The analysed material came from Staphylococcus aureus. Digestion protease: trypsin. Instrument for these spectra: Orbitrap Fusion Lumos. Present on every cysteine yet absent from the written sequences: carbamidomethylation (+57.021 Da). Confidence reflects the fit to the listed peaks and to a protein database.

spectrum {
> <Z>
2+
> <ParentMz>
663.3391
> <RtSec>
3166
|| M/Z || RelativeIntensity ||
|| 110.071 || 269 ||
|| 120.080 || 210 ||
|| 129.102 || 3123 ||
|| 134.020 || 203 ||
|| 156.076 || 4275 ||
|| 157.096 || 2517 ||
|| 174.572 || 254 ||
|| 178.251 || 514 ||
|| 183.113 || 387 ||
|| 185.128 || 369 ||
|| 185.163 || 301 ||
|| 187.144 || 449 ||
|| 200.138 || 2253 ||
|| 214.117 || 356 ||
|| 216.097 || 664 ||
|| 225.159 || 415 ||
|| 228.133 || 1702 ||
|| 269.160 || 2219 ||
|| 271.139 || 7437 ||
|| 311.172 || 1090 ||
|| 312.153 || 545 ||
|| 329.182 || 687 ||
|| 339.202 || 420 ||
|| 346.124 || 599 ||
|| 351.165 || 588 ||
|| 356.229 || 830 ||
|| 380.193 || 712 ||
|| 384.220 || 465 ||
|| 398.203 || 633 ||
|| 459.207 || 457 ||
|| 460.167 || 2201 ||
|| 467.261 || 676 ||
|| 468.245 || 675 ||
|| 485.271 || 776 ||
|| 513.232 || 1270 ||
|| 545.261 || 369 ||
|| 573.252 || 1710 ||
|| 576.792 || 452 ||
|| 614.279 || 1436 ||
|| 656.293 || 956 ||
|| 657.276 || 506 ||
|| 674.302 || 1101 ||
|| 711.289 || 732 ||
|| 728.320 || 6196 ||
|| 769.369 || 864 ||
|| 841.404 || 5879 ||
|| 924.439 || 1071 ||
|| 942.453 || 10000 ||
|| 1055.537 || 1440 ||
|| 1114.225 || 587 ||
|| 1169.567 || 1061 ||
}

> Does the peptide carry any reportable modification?
Negative.

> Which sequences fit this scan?
GVNLTINTDEIH (confident, 99%)

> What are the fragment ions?
156.076 -> y1, 269.160 -> y2, 398.203 -> y3, 513.232 -> y4, 614.279 -> y5, 728.320 -> y6, 841.404 -> y7, 942.453 -> y8, 1055.537 -> y9, 1169.567 -> y10, 157.096 -> b2, 271.139 -> b3, 384.220 -> b4, 485.271 -> b5, 380.193 -> y3-H2O, 711.289 -> y6-NH3, 924.439 -> y8-H2O, 467.261 -> b5-H2O, 468.245 -> b5-NH3, 129.102 -> a2, 356.229 -> a4, 200.138 -> int(NL-CO), 214.117 -> int(VN), 216.097 -> int(NT), 228.133 -> int(NL), 311.172 -> int(NLT-H2O), 329.182 -> int(NLT), 346.124 -> int(TDE), 459.207 -> int(TDEI), 460.167 -> int(NTDE), 110.071 -> immonium H